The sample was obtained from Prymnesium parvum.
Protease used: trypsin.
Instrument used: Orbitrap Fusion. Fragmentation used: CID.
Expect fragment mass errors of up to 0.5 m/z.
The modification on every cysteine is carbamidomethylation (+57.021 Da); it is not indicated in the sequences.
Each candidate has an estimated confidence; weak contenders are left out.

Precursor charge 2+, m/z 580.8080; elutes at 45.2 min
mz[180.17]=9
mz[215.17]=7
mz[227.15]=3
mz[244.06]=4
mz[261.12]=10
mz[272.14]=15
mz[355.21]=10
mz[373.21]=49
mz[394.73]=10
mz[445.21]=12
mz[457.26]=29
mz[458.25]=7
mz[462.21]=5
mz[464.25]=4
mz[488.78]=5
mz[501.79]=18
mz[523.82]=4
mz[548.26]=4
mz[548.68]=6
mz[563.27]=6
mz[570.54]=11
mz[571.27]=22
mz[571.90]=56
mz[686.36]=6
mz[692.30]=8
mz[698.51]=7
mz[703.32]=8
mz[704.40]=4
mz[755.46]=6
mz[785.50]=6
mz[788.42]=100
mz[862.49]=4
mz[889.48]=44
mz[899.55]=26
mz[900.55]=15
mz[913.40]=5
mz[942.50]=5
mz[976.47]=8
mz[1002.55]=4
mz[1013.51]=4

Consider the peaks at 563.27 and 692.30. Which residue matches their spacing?
The match is glutamate (E): gap 129.03, residue mass 129.04.

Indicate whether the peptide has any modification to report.
Nope.

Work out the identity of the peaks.
464.25 -> y4, 563.27 -> y5 +V, 692.30 -> y6 +E, 862.49 -> y8 +GL, 976.47 -> y9 +N, 488.78 -> y9++, 913.40 -> b9, 788.42 -> y7-NH3, 571.90 -> precursor-H2O++

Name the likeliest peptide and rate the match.
LANGLEVTDTK (good)

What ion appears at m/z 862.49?
The identity of the m/z 862.49 peak is y8: the last 8 residues (GLEVTDTK), charge 1+.

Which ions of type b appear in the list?
b9.

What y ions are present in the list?
y4, y5, y6, y8 and y9.

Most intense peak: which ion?
The identity of the m/z 788.42 peak is y7-NH3: the last 7 residues (LEVTDTK), charge 1+ after loss of ammonia.